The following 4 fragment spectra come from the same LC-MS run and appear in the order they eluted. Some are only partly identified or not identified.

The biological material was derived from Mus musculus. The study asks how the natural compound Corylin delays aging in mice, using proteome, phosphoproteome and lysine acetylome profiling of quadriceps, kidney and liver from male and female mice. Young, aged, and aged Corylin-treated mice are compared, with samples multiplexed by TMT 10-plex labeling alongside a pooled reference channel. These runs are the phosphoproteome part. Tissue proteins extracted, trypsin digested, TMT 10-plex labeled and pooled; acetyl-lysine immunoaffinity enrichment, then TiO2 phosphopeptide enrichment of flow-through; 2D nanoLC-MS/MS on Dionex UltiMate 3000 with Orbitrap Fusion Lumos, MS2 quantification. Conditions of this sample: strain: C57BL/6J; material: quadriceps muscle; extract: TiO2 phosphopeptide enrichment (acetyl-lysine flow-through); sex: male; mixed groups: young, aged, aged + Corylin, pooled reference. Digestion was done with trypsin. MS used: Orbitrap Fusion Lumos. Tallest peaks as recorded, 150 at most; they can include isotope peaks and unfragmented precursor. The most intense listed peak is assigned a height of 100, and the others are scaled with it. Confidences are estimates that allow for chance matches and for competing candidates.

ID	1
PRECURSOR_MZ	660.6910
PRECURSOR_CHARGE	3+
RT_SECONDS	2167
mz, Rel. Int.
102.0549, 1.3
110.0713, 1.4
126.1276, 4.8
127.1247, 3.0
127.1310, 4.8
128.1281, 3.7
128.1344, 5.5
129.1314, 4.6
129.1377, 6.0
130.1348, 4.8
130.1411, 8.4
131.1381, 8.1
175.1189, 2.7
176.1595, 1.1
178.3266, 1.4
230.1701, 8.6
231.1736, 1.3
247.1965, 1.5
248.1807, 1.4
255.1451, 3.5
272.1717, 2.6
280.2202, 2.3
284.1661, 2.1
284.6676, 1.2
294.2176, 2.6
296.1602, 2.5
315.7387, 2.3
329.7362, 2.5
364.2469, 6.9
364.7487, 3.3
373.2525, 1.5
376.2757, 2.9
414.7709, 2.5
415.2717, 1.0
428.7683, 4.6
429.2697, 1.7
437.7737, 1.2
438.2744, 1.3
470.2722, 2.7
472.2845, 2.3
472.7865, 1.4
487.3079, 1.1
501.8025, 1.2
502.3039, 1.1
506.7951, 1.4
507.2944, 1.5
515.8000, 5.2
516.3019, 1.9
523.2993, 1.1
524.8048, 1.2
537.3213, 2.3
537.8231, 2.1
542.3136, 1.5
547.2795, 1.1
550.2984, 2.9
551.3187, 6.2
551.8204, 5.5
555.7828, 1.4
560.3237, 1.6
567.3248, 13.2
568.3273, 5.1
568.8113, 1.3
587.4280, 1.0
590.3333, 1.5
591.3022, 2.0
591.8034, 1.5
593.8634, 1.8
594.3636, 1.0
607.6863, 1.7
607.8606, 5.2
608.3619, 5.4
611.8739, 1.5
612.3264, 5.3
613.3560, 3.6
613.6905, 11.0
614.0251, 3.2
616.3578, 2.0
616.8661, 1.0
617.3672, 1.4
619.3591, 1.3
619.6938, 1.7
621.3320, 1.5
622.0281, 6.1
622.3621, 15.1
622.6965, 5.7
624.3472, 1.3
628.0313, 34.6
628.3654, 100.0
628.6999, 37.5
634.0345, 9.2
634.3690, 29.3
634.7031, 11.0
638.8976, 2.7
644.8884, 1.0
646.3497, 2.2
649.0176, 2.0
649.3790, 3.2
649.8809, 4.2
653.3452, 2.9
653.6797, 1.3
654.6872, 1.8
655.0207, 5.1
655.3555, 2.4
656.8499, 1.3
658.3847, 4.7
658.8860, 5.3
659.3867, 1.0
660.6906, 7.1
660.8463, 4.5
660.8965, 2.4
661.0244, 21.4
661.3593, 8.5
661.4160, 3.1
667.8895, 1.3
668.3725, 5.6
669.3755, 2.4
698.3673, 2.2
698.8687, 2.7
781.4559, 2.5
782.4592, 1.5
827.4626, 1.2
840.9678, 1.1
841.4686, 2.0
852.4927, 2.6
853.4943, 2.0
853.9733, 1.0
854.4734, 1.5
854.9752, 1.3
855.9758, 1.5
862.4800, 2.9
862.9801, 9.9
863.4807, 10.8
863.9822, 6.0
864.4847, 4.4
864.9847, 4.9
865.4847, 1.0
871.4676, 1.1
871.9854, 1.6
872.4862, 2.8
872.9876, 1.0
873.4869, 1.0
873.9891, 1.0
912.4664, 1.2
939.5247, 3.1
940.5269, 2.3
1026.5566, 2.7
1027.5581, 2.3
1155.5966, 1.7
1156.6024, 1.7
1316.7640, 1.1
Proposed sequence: (+229.16)-K(+229.16)AS(+79.97)ESSALTPPTPR
Match confidence: confident
Theoretical neutral mass: 1979.0495 Da
Bonds covered: 12 of 13
Protein match: MICAL-like protein 1 (Micall1, Q8BGT6)
Labelled peaks: 628.0313 -> prec-H3PO4+++, 567.3248 -> y5, 230.1701 -> tag ion, 130.1411 -> tag reporter, 131.1381 -> tag reporter, 660.6906 -> prec+++, 364.2469 -> b3-H3PO4++, 551.3187 -> b7-H3PO4++, 129.1377 -> tag reporter, 668.3725 -> y6, 128.1344 -> tag reporter, 551.8204 -> b7-H3PO4++ isotope, 608.3619 -> b8-H3PO4++ isotope, 658.8860 -> b9-H3PO4++ isotope, 607.8606 -> b8-H3PO4++, 515.8000 -> b6-H3PO4++, 655.0207 -> prec-NH3+++, 568.3273 -> y5 isotope, 130.1348 -> tag reporter, 126.1276 -> tag reporter, 127.1310 -> tag reporter, 658.3847 -> b9-H3PO4++, 129.1314 -> tag reporter, 428.7683 -> b4-H3PO4++, 128.1281 -> tag reporter, 255.1451 -> y2-NH3, 364.7487 -> b3-H3PO4++ isotope, 939.5247 -> y9, 127.1247 -> tag reporter, 550.2984 -> y5-NH3, 175.1189 -> y1, 698.8687 -> b9-H2O++ isotope, 1026.5566 -> y10, 470.2722 -> y4, 272.1717 -> y2, 294.2176 -> b1++, 852.4927 -> y8, 781.4559 -> y7, 296.1602 -> int(TPP), 329.7362 -> b2++, 655.3555 -> prec-NH3+++ isotope, 669.3755 -> y6 isotope, 472.2845 -> b5-H3PO4++, 1027.5581 -> y10 isotope, 940.5269 -> y9 isotope, 698.3673 -> b9-H2O++, 284.1661 -> y5++, 853.4943 -> y8 isotope, 591.3022 -> b7-H2O++, 516.3019 -> b6-H3PO4++ isotope, 654.6872 -> prec-H2O+++, 429.2697 -> b4-H3PO4++ isotope, 1155.5966 -> y11, 1156.6024 -> y11 isotope, 591.8034 -> b7-H2O++ isotope, 782.4592 -> y7 isotope, 472.7865 -> b5-H3PO4++ isotope, 555.7828 -> b6-H2O++, 102.0549 -> E immonium, 656.8499 -> b8++, 231.1736 -> tag ion isotope, 284.6676 -> y5++ isotope, 587.4280 -> b1, 659.3867 -> b9-H3PO4++ 2nd isotope

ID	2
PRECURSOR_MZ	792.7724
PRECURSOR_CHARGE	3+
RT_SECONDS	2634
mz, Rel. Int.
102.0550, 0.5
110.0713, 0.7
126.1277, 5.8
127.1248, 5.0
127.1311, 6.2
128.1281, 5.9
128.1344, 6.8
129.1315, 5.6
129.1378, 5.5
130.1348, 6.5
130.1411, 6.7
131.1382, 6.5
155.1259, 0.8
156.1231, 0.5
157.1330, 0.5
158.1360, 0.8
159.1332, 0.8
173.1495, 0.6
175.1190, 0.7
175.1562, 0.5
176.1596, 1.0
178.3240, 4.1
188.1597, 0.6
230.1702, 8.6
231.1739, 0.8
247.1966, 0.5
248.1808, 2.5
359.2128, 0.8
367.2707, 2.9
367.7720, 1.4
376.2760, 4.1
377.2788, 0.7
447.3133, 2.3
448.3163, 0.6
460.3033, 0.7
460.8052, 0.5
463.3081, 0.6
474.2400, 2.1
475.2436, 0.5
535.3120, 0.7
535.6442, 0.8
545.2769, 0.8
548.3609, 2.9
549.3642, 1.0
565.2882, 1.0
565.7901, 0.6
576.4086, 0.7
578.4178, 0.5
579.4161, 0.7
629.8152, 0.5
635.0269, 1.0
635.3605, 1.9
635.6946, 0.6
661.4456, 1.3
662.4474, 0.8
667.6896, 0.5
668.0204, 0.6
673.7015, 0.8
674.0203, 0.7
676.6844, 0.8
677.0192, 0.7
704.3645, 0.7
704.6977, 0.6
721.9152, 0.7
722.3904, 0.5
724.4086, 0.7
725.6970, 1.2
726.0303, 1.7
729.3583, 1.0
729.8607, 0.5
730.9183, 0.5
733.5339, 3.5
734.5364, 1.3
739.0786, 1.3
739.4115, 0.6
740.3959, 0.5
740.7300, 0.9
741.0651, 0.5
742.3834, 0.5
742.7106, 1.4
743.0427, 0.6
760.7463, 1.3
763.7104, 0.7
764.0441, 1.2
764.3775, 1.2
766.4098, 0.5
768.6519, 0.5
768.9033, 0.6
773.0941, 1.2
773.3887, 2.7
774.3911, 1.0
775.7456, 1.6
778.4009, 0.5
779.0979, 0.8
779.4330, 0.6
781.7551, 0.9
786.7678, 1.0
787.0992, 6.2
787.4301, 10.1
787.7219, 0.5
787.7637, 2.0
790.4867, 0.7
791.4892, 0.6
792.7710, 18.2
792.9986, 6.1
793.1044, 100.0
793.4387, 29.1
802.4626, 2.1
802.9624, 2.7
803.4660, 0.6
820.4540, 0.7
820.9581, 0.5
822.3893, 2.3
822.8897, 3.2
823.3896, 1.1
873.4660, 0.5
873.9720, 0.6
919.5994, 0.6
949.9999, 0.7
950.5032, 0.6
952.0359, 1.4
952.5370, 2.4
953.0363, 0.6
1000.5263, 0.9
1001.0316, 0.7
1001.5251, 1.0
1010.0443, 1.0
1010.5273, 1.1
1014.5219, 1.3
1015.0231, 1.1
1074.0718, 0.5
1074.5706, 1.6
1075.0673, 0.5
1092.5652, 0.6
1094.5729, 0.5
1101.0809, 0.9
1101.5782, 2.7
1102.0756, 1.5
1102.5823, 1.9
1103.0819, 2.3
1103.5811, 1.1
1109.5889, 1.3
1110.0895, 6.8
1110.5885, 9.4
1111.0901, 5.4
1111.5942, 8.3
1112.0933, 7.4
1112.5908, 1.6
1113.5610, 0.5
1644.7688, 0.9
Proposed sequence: (+229.16)-EN(+0.98)AIDRAEQAEADK(+229.16)K(+229.16)
Match confidence: tentative
Other contenders: (+229.16)-EN(+0.98)ALDRAEQAEADK(+229.16)K(+229.16), tentative
Labelled peaks (first sequence): 792.7710 -> prec+++, 787.4301 -> prec-NH3+++ isotope, 230.1702 -> tag ion, 128.1344 -> tag reporter, 130.1411 -> tag reporter, 131.1382 -> tag reporter, 130.1348 -> tag reporter, 787.0992 -> prec-NH3+++, 127.1311 -> tag reporter, 128.1281 -> tag reporter, 126.1277 -> tag reporter, 129.1315 -> tag reporter, 129.1378 -> tag reporter, 127.1248 -> tag reporter, 376.2760 -> y1, 733.5339 -> y2, 822.8897 -> b13++ isotope, 367.2707 -> y2++, 773.3887 -> b5, 802.9624 -> y10++ isotope, 952.5370 -> y13++ isotope, 822.3893 -> b13++, 802.4626 -> y10++, 474.2400 -> b2, 787.7637 -> prec-NH3+++ 2nd isotope, 635.3605 -> y13+++ isotope, 952.0359 -> y13++, 367.7720 -> y2++ isotope, 734.5364 -> y2 isotope, 823.3896 -> b13++ 2nd isotope, 565.2882 -> b8++, 786.7678 -> prec-H2O+++, 635.0269 -> y13+++, 1001.5251 -> b7 isotope, 729.3583 -> b11++, 774.3911 -> b5 isotope, 1000.5263 -> b7, 231.1739 -> tag ion isotope, 359.2128 -> b1, 545.2769 -> b3, 377.2788 -> y1 isotope, 460.3033 -> y4++, 724.4086 -> y9++, 919.5994 -> y4, 803.4660 -> y10++ 2nd isotope, 565.7901 -> b8++ isotope, 635.6946 -> y13+++ 2nd isotope, 953.0363 -> y13++ 2nd isotope, 729.8607 -> b11++ isotope, 460.8052 -> y4++ isotope, 102.0550 -> E immonium, 475.2436 -> b2 isotope

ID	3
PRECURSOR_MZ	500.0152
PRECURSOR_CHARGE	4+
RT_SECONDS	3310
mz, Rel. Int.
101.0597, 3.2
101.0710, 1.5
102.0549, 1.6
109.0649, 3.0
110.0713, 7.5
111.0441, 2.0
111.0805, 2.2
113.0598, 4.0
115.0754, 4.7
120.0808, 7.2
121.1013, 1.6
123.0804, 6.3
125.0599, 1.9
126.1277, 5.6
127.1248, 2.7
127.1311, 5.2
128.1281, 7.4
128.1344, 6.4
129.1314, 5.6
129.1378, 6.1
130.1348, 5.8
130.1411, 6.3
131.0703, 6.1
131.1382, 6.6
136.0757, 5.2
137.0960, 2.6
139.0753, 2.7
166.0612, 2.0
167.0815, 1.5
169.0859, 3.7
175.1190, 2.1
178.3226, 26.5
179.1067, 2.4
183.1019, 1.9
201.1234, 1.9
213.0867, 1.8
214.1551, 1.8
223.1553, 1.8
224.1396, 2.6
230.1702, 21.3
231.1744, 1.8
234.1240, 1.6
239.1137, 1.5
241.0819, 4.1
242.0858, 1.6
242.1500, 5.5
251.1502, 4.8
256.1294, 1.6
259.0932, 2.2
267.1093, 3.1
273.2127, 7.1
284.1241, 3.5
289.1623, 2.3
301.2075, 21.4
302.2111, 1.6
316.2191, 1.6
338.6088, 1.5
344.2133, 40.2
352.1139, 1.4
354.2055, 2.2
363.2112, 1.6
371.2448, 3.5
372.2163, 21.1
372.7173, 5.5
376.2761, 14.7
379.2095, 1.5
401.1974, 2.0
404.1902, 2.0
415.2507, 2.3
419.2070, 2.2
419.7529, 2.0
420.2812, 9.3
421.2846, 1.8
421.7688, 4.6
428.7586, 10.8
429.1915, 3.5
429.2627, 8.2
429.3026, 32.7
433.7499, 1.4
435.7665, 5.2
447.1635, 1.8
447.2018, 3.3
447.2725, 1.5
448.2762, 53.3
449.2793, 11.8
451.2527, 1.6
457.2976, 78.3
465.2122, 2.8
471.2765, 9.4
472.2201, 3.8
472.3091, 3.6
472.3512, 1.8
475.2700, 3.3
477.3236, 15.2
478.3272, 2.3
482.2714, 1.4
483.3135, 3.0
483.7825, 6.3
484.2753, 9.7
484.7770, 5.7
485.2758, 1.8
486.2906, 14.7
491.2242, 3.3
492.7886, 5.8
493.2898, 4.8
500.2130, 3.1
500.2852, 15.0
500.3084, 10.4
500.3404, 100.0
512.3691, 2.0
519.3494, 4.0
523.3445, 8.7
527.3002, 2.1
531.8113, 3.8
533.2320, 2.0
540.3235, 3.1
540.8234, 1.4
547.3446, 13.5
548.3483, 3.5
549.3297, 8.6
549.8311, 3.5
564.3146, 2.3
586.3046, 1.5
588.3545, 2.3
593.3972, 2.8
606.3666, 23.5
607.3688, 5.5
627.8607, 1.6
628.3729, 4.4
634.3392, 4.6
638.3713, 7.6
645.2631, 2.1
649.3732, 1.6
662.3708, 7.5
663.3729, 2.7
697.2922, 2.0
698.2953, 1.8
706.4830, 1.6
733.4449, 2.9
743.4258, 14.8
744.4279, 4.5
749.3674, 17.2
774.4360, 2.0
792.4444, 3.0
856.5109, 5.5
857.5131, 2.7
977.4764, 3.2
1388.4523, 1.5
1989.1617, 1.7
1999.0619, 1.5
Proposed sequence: (+229.16)-AFVDSC(+45.99)LQLHETK(+229.16) isolated at M+2
Match confidence: confident
Theoretical neutral mass: 1994.0371 Da
Bonds covered: 11 of 12
Protein match: Long-chain specific acyl-CoA dehydrogenase, mitochondrial (Acadl, P51174)
Labelled peaks: 448.2762 -> b2, 606.3666 -> y3, 301.2075 -> b1, 230.1702 -> tag ion, 372.2163 -> y4++, 477.3236 -> y2, 743.4258 -> y4, 376.2761 -> y1, 547.3446 -> b3, 449.2793 -> b2 isotope, 428.7586 -> y5++, 484.2753 -> y6-NH3++, 420.2812 -> a2, 549.3297 -> y7++, 429.2627 -> y5++ isotope, 110.0713 -> H immonium, 662.3708 -> b4, 128.1281 -> tag reporter, 120.0808 -> F immonium, 273.2127 -> a1, 131.1382 -> tag reporter, 128.1344 -> tag reporter, 130.1411 -> tag reporter, 483.7825 -> y6-H2O++, 129.1378 -> tag reporter, 130.1348 -> tag reporter, 492.7886 -> y6++, 484.7770 -> y6-NH3++ isotope, 126.1277 -> tag reporter, 129.1314 -> tag reporter, 607.3688 -> y3 isotope, 372.7173 -> y4++ isotope, 856.5109 -> y5, 127.1311 -> tag reporter, 493.2898 -> y6++ isotope, 744.4279 -> y4 isotope, 519.3494 -> a3, 549.8311 -> y7++ isotope, 548.3483 -> b3 isotope, 540.3235 -> y7-H2O++, 663.3729 -> b4 isotope, 857.5131 -> y5 isotope, 127.1248 -> tag reporter, 588.3545 -> y3-H2O, 478.3272 -> y2 isotope, 419.7529 -> y5-H2O++, 485.2758 -> y6-NH3++ 2nd isotope, 231.1744 -> tag ion isotope, 421.2846 -> a2 isotope, 363.2112 -> y4-H2O++, 302.2111 -> b1 isotope, 102.0549 -> E immonium, 101.0710 -> Q immonium, 379.2095 -> int(QLH), 540.8234 -> y7-H2O++ isotope

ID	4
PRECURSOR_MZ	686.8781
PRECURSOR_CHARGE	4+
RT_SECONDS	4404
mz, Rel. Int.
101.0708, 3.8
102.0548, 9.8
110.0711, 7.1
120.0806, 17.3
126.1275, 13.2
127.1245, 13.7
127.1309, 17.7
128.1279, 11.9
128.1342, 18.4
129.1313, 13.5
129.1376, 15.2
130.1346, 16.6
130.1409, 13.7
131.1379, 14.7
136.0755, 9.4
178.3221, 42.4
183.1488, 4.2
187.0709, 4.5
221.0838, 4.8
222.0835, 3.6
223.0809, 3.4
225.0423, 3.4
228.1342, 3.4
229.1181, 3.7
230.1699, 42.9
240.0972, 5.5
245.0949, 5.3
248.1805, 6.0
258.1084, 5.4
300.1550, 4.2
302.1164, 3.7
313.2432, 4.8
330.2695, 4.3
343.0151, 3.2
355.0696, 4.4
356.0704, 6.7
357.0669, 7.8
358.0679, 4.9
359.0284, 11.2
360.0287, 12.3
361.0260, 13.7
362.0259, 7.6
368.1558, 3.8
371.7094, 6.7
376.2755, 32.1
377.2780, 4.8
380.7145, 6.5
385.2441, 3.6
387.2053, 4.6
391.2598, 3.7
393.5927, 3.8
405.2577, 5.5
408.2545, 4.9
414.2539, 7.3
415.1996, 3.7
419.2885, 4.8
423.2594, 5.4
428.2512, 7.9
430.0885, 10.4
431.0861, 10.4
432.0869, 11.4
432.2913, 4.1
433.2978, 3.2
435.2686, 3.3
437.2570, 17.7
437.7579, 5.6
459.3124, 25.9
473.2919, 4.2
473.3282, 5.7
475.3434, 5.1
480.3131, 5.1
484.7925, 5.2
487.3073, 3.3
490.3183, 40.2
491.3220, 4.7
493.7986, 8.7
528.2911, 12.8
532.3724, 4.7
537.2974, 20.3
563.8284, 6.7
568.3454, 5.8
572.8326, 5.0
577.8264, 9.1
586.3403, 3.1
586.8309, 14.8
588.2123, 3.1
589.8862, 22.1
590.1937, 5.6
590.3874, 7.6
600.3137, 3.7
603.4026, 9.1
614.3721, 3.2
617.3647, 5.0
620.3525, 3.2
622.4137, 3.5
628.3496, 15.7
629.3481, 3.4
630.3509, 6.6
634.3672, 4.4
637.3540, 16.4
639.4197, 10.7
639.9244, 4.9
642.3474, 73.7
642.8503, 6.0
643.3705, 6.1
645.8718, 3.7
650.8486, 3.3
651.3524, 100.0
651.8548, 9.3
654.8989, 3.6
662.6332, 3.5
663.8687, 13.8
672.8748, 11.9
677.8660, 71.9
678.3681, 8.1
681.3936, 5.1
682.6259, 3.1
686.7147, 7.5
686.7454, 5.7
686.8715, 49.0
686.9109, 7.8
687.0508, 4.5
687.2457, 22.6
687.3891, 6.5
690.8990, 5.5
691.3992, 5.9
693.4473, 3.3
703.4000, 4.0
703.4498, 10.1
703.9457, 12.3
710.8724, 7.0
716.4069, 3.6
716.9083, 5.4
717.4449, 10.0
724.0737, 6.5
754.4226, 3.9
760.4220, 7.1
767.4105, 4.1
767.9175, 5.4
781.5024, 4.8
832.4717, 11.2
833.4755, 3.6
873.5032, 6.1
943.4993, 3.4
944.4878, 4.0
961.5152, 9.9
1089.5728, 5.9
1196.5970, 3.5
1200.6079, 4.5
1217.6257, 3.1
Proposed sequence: K(+229.16)TPM(+15.99)GIILDALEQQEDNINK(+229.16)
Match confidence: fairly confident
Other contenders: (+229.16)-KTPM(+15.99)GIILDALEQQEDNINK(+229.16), doubtful
Theoretical neutral mass: 2743.4832 Da
Bonds covered: 14 of 19
Protein match: PRA1 family protein 3 (Arl6ip5, Q8R5J9)
Labelled peaks (first sequence): 230.1699 -> tag ion, 490.3183 -> y2, 376.2755 -> y1, 459.3124 -> b2, 128.1342 -> tag reporter, 127.1309 -> tag reporter, 437.2570 -> b6++, 130.1346 -> tag reporter, 129.1376 -> tag reporter, 131.1379 -> tag reporter, 127.1245 -> tag reporter, 130.1409 -> tag reporter, 129.1313 -> tag reporter, 126.1275 -> tag reporter, 128.1279 -> tag reporter, 832.4717 -> y5, 717.4449 -> y4, 961.5152 -> y6, 102.0548 -> E immonium, 603.4026 -> y3, 493.7986 -> b7++, 428.2512 -> b6-H2O++, 760.4220 -> b5, 371.7094 -> b5-H2O++, 380.7145 -> b5++, 643.3705 -> b10++, 873.5032 -> b6, 1089.5728 -> y7, 691.3992 -> b11-NH3++, 437.7579 -> b6++ isotope, 484.7925 -> b7-H2O++, 377.2780 -> y1 isotope, 491.3220 -> y2 isotope, 1200.6079 -> y8-NH3, 634.3672 -> b10-H2O++, 330.2695 -> a1, 300.1550 -> int(LDA), 473.2919 -> y2-NH3, 944.4878 -> y6-NH3, 703.4000 -> b4, 101.0708 -> Q immonium, 415.1996 -> int(PM(+15.99)GI), 600.3137 -> y8-H2O++, 302.1164 -> int(PM(+15.99)G), 833.4755 -> y5 isotope, 943.4993 -> y6-H2O, 1217.6257 -> y8, 682.6259 -> prec-NH3++++